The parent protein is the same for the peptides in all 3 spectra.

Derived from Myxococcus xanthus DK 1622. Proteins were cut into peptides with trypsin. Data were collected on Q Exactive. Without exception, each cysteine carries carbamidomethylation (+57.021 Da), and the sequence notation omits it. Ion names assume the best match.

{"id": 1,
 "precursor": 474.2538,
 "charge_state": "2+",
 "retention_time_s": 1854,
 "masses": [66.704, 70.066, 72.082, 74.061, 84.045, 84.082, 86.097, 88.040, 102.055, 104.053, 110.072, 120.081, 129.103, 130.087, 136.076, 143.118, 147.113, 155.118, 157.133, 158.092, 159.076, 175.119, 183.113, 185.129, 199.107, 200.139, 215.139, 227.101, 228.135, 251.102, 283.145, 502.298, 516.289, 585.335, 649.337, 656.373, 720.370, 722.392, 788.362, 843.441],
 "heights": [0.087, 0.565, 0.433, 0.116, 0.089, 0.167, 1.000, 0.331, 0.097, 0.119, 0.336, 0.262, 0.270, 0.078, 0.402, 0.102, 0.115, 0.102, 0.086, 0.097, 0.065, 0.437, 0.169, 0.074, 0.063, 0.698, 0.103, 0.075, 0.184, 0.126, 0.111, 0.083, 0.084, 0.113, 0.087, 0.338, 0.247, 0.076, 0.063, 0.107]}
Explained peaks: y1 at 175.119 | y4 at 502.298 | y5 at 649.337 | y6 at 720.370 | b2 at 228.135 | y1-NH3 at 158.092 | y5-CH4SO at 585.335 | y6-CH4SO at 656.373 | a2 at 200.139 | internal-LA-CO at 157.133 | internal-LA at 185.129 | immonium V at 72.082 | immonium E-H2O at 84.045 | immonium L/I at 86.097 | immonium E at 102.055 | immonium M at 104.053
Best candidate: NLAM(ox)EVVR - confident

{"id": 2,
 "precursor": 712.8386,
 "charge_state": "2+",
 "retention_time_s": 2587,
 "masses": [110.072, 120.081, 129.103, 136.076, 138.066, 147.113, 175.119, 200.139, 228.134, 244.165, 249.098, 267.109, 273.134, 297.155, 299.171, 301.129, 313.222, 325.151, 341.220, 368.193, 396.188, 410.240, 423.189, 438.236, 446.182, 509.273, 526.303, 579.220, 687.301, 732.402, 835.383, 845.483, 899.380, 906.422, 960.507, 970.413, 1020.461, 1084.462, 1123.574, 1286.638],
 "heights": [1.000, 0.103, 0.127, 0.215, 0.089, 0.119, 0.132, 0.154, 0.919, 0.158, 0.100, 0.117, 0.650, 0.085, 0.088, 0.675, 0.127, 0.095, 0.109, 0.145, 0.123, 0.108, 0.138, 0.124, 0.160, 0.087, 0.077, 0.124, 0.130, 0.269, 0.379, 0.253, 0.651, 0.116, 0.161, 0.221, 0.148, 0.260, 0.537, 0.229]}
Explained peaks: y1 at 147.113 | y3 at 423.189 | y5 at 687.301 | y7 at 899.380 | y8 at 970.413 | y9 at 1084.462 | b3 at 228.134 | b4 at 341.220 | b6 at 526.303 | y1-H2O at 129.103 | y7-CH4SO at 835.383 | y8-CH4SO at 906.422 | y9-CH4SO at 1020.461 | b5-NH3 at 438.236 | b6-NH3 at 509.273 | a3 at 200.139 | a4 at 313.222 | internal-LNA at 299.171 | immonium Y at 136.076
Best candidate: GGLLNAPDTYM(ox)EK - confident
Probable second peptide in the scan: HYYDIGVAVSGSR, charge 2, m/z 712.35; its peaks: y1 at 175.119 | b2 at 301.129 | b4 at 579.220 | y8 at 732.402 | y9 at 845.483 | y10 at 960.507 | y11 at 1123.574 | y12 at 1286.638

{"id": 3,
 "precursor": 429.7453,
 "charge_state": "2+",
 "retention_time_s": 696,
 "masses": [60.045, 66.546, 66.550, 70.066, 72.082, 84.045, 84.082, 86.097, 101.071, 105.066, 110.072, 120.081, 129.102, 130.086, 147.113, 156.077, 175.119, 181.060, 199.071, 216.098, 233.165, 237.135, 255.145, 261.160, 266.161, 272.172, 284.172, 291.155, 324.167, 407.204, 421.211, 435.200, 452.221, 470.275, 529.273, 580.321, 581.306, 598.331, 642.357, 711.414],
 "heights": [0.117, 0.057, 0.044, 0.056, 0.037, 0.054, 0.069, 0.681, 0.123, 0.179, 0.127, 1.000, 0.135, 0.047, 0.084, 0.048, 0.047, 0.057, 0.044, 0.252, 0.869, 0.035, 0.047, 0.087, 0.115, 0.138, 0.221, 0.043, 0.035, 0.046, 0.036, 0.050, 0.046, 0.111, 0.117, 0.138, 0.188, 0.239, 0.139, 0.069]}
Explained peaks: y1 at 147.113 | y2 at 284.172 | y4 at 470.275 | y5 at 598.331 | y6 at 711.414 | b2 at 261.160 | y1-H2O at 129.102 | y1-NH3 at 130.086 | y2-H2O at 266.161 | y5-H2O at 580.321 | y5-NH3 at 581.306 | y5-NH3^2 at 291.155 | a2 at 233.165 | internal-QS at 216.098 | internal-VH at 237.135 | internal-SVH at 324.167 | immonium S at 60.045 | immonium V at 72.082 | immonium Q-NH3 at 84.045 | immonium K-NH3 at 84.082 | immonium L/I at 86.097 | immonium Q at 101.071 | immonium H at 110.072 | immonium F at 120.081
Best candidate: FIQSVHK - confident

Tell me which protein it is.
Fructose-1,6-bisphosphatase (glpX, Q1D3Z7).

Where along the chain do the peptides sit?
NLAMEVVR (4-11), GGLLNAPDTYMEK (112-124), FIQSVHK (306-312).

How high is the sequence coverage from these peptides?
The coverage comes to 28 of 321 residues, or 9%.